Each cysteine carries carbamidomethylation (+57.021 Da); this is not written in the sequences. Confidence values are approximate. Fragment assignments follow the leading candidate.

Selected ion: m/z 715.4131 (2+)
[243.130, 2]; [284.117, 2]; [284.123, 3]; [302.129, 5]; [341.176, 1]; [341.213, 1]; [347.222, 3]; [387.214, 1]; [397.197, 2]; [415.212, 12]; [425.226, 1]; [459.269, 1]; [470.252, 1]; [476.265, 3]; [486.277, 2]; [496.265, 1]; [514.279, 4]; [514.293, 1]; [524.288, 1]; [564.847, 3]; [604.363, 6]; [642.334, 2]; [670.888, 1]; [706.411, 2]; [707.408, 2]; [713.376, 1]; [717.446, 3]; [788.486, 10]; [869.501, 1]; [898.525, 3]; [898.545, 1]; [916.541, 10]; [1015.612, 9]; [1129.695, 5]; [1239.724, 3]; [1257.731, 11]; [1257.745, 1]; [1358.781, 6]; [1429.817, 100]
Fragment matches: 347.222 = y3; 476.265 = y4; 604.363 = y5; 717.446 = y6; 788.486 = y7; 916.541 = y8; 1015.612 = y9; 564.847 = y10(2+); 1257.745 = y11; 1358.781 = y12; 302.129 = b3; 415.212 = b4; 514.293 = b5; 642.334 = b6; 713.376 = b7; 898.545 = y8-H2O; 1239.724 = y11-H2O; 670.888 = y12-H2O(2+); 284.123 = b3-H2O; 496.265 = b5-H2O; 706.411 = precursor-H2O(2+); 1429.817 = precursor
Shortlist:
- ATELVQALKETVK: very high
Molecular formula: C63H112N16O21; Calculated mass: 1428.8188 Da; Intensity explained: 81%; Bond coverage: 10 of 12; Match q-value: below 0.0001

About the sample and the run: Peptides were generated by digestion with trypsin.